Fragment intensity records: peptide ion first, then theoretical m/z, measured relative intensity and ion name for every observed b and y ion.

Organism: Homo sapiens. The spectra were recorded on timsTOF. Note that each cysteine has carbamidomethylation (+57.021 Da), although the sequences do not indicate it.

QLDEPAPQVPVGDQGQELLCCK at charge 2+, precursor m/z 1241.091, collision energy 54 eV
- 467.174   712 = y3
- 486.219   506 = b4
- 654.309   807 = b6
- 978.489   780 = b9
- 1135.523   999 = y9
- 1307.572   547 = y11

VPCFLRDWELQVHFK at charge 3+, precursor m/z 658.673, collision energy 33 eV
- 294.181   278 = y2
- 386.229   946 = y6(2+)
- 530.309   383 = y4
- 658.367   240 = y5
- 658.826   225 = b10(2+)
- 722.856   579 = b11(2+)
- 735.896   526 = y11(2+)
- 771.451   496 = y6
- 809.430   398 = y12(2+)
- 889.446   999 = y13(2+)
- 900.494   406 = y7
- 937.972   376 = y14(2+)
- 1203.562   285 = b9
- 1444.704   518 = b11

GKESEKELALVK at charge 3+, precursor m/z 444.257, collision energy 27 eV
- 246.181   331 = y2
- 402.198   206 = b4
- 430.302   156 = y4
- 531.241   191 = b5
- 543.295   557 = b10(2+)
- 543.386   306 = y5
- 573.324   999 = y10(2+)
- 659.336   542 = b6
- 672.429   371 = y6
- 800.524   286 = y7
- 901.463   407 = b8
- 972.500   331 = b9

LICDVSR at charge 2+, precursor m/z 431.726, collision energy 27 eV
- 227.175   52 = b2
- 262.151   27 = y2
- 361.219   182 = y3
- 387.206   45 = b3
- 476.246   143 = y4
- 502.233   28 = b4
- 636.277   999 = y5
- 749.361   151 = y6

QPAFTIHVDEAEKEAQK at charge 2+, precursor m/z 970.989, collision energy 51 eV
- 545.272   705 = b5
- 603.346   658 = y5
- 732.389   999 = y6
- 803.426   976 = y7
- 932.468   717 = y8
- 1047.495   928 = y9
- 1283.623   364 = y11

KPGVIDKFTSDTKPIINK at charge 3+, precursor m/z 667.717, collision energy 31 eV
- 292.692   533 = y5(2+)
- 374.240   420 = y3
- 382.245   839 = b4
- 584.377   473 = y5
- 594.817   213 = b11(2+)
- 610.356   999 = b6
- 632.351   500 = y11(2+)
- 645.340   366 = b12(2+)
- 709.388   546 = b13(2+)
- 738.451   533 = b7
- 810.454   426 = y14(2+)
- 813.519   546 = y7
- 885.519   360 = b8
- 888.499   526 = y16(2+)
- 928.546   566 = y8
- 937.025   466 = y17(2+)
- 1015.578   293 = y9
- 1188.626   433 = b11

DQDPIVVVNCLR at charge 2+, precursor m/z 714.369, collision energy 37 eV
- 244.093   999 = b2
- 448.234   873 = y3
- 569.257   589 = b5
- 661.345   400 = y5
- 760.413   662 = y6
- 859.482   273 = y7
- 972.566   494 = y8
- 1069.619   95 = y9
- 1184.646   883 = y10

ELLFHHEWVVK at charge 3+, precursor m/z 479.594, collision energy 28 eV
- 246.181   435 = y2
- 345.250   300 = y3
- 399.219   543 = y6(2+)
- 467.748   870 = y7(2+)
- 531.329   197 = y4
- 541.283   714 = y8(2+)
- 597.825   539 = y9(2+)
- 660.372   771 = y5
- 777.404   383 = b6
- 797.430   999 = y6
- 906.447   373 = b7
- 934.489   197 = y7
- 1081.558   352 = y8
- 1092.526   285 = b8

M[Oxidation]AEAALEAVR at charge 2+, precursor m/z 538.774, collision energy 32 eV
- 175.119   377 = y1
- 274.187   338 = y2
- 345.224   127 = y3
- 474.267   488 = y4
- 490.197   250 = b5
- 587.351   999 = y5

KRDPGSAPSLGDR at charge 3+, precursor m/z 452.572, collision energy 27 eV
- 274.145   312 = y5(2+)
- 322.672   605 = y6(2+)
- 347.167   286 = y3
- 358.190   320 = y7(2+)
- 400.230   182 = b3
- 460.251   256 = y4
- 505.275   516 = b10(2+)
- 547.283   999 = y5
- 641.337   178 = b6
- 644.336   375 = y6
- 712.374   282 = b7
- 715.373   279 = y7
- 859.427   104 = y9